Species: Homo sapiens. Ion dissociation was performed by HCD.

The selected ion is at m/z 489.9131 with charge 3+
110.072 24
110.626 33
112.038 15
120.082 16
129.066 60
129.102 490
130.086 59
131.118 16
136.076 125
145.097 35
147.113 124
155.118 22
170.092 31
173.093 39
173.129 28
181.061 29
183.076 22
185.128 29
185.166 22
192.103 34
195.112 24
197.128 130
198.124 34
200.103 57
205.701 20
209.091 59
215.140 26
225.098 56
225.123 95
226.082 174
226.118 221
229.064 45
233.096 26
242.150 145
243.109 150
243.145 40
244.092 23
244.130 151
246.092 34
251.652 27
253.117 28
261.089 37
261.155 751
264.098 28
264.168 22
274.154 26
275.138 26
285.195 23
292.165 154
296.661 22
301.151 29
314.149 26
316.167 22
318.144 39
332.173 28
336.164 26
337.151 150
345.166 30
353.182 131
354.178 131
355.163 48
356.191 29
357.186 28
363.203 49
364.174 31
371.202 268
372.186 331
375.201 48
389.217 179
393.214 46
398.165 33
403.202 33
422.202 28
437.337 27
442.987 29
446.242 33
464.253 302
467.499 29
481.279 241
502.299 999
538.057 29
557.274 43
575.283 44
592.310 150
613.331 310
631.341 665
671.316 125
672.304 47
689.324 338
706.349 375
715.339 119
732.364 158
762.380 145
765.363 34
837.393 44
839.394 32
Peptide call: KYTAQNMELQNK
Conf.: 99%
Runners-up: none found
PTMs: none
Elemental formula: C62H102N18O21S
Mass error: -0.9 ppm
Bonds covered: 10 of 11
Protein's organism: Homo sapiens
Precursor neutral mass: 1466.717 Da
Stretches of unproven order: K1-Y2
Peak labels:
mz,ion
502.299,y4
261.155,y2
631.341,y5
129.102,y1-H2O
706.349,b6
689.324,b6-NH3
372.186,y3-NH3
613.331,y5-H2O
464.253,b4
371.202,y3-H2O
389.217,y3
292.165,b2
244.130,y2-NH3
592.310,b5
243.109,int. QN
762.380,y6
242.150,int. LQ
136.076,immonium Y
147.113,y1
130.086,y1-NH3
200.103,int. AQ
375.201,b3-H2O
393.214,b3
575.283,b5-NH3
837.393,b7
243.145,y2-H2O
173.093,int. TA
261.089,int. ME
145.097,int. TA-CO
246.092,int. NM
446.242,b4-H2O
345.166,b6-NH3++
301.151,int. TAQ
356.191,int. LQN
251.652,y4++
274.154,b2-H2O
233.096,int. ME-CO
275.138,b2-NH3
314.149,int. AQN
195.112,y3++
264.168,a2
296.661,b5++